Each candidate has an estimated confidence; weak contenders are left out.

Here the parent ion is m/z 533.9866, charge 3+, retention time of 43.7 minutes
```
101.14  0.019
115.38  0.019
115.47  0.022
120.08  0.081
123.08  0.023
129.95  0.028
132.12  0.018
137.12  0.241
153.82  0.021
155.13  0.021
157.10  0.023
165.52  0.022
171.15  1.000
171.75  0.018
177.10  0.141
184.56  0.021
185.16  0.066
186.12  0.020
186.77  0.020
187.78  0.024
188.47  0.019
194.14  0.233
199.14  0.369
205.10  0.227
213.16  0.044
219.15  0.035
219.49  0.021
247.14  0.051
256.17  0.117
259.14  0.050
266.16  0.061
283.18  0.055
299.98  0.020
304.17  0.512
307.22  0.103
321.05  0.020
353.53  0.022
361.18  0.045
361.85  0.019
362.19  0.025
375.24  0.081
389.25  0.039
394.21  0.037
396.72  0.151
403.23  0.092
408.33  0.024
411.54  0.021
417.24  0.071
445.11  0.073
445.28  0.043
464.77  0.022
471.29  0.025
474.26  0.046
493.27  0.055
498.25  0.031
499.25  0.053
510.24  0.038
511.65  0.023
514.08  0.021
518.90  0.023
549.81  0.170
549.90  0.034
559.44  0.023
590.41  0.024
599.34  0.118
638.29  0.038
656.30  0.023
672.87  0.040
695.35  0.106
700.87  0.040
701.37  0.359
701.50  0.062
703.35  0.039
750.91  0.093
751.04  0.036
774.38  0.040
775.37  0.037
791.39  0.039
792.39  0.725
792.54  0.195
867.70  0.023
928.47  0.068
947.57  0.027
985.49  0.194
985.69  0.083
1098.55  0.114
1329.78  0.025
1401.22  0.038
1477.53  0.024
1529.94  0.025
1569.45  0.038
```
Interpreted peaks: 155.13 is y(1)+, 283.18 is y(2)+, 499.25 is y(4)+, 695.35 is y(6)+, 396.72 is y(7)++, 464.77 is y(8)++, 493.27 is y(9)++, 549.81 is y(10)++, 599.34 is y(11)++, 672.87 is y(12)++, 701.37 is y(13)++, 750.91 is y(14)++, 199.14 is b(2)+, 256.17 is b(3)+, 403.23 is b(4)+, 137.12 is y(1)-H2O+, 266.16 is y(2)-NH3+, 394.21 is y(3)-H2O+, 775.37 is y(7)-NH3+, 171.15 is a(2)+, 375.24 is a(4)+, 304.17 is internal-VGF, 307.22 is internal-LGK[Label:13C(6)15N(2)], 417.24 is internal-GFVL, 510.24 is internal-PPVSE, 120.08 is imm. F
Peptide matches:
  VVGFVLGK[Label:13C(6)15N(2)]PPVSEQK[Label:13C(6)15N(2)]: 0.99
PTMs: a heavy SILAC label on K8 and a heavy SILAC label on K15; Elemental formula: C62[13C]12H122N14[15N]4O20; Calculated monoisotopic mass: 1598.9367 Da; Share of listed intensity explained: 53%; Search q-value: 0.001; From protein: Peptidyl-tRNA hydrolase (pth, P0A7D3); Position in protein: 146-160; Taxon: Escherichia coli

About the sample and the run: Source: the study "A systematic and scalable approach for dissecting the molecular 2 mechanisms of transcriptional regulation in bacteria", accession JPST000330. Source species: Escherichia coli. SILAC-labelled E. coli lysates were enriched for proteins binding immobilised promoter DNA versus scrambled DNA, digested and analysed by LC-MS/MS on an LTQ Orbitrap Elite. The sample was digested using trypsin. Instrument and fragmentation method: LTQ Orbitrap Elite, HCD.